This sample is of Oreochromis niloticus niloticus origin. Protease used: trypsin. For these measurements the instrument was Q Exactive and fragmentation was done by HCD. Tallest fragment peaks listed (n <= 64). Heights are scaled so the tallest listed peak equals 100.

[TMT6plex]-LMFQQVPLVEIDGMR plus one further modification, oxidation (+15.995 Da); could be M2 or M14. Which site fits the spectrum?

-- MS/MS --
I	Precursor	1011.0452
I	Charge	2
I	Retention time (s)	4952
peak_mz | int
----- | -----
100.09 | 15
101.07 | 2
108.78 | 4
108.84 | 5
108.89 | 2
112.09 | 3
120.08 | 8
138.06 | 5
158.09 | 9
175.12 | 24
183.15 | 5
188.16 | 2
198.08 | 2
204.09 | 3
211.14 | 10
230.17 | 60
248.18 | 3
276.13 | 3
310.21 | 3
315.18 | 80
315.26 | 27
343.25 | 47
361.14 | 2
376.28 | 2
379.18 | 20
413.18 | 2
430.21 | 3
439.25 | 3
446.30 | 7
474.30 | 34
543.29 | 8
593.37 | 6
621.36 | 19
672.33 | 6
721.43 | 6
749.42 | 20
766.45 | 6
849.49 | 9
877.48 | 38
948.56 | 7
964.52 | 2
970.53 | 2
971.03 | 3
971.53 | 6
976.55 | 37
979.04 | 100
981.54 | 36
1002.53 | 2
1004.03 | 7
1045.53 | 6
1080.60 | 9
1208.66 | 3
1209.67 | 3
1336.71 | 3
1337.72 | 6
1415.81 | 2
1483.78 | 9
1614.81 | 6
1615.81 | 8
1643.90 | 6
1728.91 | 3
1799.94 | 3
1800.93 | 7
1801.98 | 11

Supporting ion data: b2 at 474.30, b5 at 877.48 and b6 at 976.55. Fit: M14, not M2. Assigned site M14: [TMT6plex]-LMFQQVPLVEIDGM[Oxidation]R.

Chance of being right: 99%
Peak annotations:
101.07 imm(Q)
112.09 imm(R-NH3)
120.08 imm(F)
158.09 y1-NH3
175.12 y1
230.17 tag ion
310.21 int VPL
315.18 y3-CH4SO
315.26 a1
343.25 b1
379.18 y3
430.21 y4-CH4SO
439.25 int PLVE
446.30 a2
474.30 b2
543.29 y5-CH4SO
593.37 a3
621.36 b3
672.33 y6-CH4SO
721.43 a4
749.42 b4
849.49 a5
877.48 b5
948.56 a6
976.55 b6
979.04 p-CH4SO++
981.54 y9-CH4SO
1002.53 p-NH3++
1045.53 y9
1208.66 y11-CH4SO
1209.67 y11-CH4SO M+1